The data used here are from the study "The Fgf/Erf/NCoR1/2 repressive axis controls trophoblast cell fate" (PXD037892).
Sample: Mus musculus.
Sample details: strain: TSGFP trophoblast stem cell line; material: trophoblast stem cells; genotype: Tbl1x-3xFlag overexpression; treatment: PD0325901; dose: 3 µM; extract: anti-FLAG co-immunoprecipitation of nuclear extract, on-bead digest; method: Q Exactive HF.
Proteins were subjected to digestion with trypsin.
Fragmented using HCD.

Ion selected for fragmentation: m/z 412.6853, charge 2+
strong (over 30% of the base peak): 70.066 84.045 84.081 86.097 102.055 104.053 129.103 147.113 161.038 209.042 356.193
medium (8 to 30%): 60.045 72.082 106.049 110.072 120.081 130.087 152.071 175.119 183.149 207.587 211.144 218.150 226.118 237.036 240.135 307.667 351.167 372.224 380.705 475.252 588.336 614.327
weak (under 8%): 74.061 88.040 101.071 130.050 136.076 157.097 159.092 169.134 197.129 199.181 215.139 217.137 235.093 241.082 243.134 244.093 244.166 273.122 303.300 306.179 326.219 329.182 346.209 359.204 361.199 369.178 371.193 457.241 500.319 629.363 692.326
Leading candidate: SC[Methylthio]LEQAK (confidence 0.99)
Modifications: methylthio (MMTS) blocking on C2
Formula: C32H57N9O12S2
Error: -0.9 ppm
Intensity explained: 43%
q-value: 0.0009
Measured neutral mass: 823.356 Da
Stretches of unproven order: S1-C2
Explained peaks: a1 at 60.05 | immonium E-H2O at 84.05 | immonium K-NH3 at 84.08 | immonium L/I at 86.10 | immonium Q at 101.07 | immonium E at 102.06 | y1-H2O at 129.10 | y1-NH3 at 130.09 | y1 at 147.11 | a2 at 209.04 | y2 at 218.15 | b2 at 237.04 | y3-NH3 at 329.18 | y3 at 346.21 | internal LEQ at 371.19 | y4-H2O at 457.24 | y4 at 475.25 | y5 at 588.34